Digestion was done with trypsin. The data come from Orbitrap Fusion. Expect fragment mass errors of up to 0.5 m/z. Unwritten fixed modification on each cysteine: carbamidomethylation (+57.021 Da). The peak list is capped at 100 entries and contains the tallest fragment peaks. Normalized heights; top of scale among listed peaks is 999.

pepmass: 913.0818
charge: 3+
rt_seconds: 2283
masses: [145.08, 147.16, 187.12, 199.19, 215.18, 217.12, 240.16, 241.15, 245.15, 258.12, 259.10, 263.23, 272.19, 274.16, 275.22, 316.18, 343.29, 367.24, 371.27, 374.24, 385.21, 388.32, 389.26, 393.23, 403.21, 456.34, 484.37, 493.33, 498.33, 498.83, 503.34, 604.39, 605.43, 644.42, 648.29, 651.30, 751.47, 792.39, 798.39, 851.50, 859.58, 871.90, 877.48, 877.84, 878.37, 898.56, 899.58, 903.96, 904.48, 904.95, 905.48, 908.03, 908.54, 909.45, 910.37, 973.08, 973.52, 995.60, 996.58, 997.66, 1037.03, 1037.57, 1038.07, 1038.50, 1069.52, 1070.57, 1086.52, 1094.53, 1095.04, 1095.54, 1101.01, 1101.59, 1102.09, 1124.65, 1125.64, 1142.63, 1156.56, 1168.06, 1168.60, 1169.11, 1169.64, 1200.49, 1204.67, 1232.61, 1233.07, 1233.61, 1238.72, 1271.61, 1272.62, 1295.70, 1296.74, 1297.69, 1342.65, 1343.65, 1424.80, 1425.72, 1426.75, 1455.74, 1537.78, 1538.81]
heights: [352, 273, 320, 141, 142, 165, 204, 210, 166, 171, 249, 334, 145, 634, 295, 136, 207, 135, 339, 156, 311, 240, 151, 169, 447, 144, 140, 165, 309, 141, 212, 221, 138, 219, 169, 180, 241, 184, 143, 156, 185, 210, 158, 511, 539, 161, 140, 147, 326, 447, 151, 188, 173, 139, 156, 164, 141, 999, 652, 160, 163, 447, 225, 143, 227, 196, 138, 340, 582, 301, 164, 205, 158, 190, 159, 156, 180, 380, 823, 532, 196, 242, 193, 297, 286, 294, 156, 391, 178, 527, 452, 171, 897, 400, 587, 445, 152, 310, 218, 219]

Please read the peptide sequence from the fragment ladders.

A precursor at m/z 913.0818 with charge 3+ means a neutral mass of 2736.224 Da.

The y series goes from the C-terminus, and its starting value is water plus a proton (19.018):
y1 147.16: +128.14 = K/Q
y2 275.22: +128.06 = K/Q
y3 388.32: +113.10 = L/I
y4 503.34: +115.02 = D
y5 604.39: +101.05 = T
y6 751.47: +147.08 = F
y7 898.56: +147.09 = F
y8 995.60: +97.04 = P
y9 1124.65: +129.05 = E
y10 1238.72: +114.07 = N
y11 1295.70: +56.98 = G
y12 1424.80: +129.10 = E
y13 1537.78: +112.98 = L/I
Last y ion to MH+: 1199.45 = a gap, not read here

b ladder from the N-terminus, baseline proton = 1.007:
b2 145.08: +144.07 = a gap (could be G + S, in either order)
b3 274.16: +129.08 = E
b4 403.21: +129.05 = E
b(n) 1200.49: +797.28 = a gap, not read here

These singly charged ions give only part of the sequence: <gap 144.07>EE<gap 797.28>LEGNEPFFTDL(K/Q)(K/Q). Each L may be isoleucine.

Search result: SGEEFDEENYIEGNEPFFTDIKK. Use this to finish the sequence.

144.07: SG, 144.053 by calculation
797.28: FDEENY, 797.287 by calculation
Peptide mass: 2736.208 Da (calculated).

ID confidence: 0.99
Peaks accounted for: 145.08 b2 | 147.16 y1 | 274.16 b3 | 275.22 y2 | 371.27 y3-NH3 | 385.21 b4-H2O | 388.32 y3 | 403.21 b4 | 498.33 y8^2+ | 503.34 y4 | 604.39 y5 | 751.47 y6 | 798.39 b14-H2O^2+ | 871.90 b15^2+ | 898.56 y7 | 908.03 y15^2+ | 995.60 y8 | 996.58 y8 iso1 | 1037.03 y17^2+ | 1094.53 y18^2+ | 1124.65 y9 | 1125.64 y9 iso1 | 1168.06 y19^2+ | 1200.49 b10 | 1238.72 y10 | 1295.70 y11 | 1296.74 y11 iso1 | 1424.80 y12 | 1425.72 y12 iso1 | 1537.78 y13 | 1538.81 y13 iso1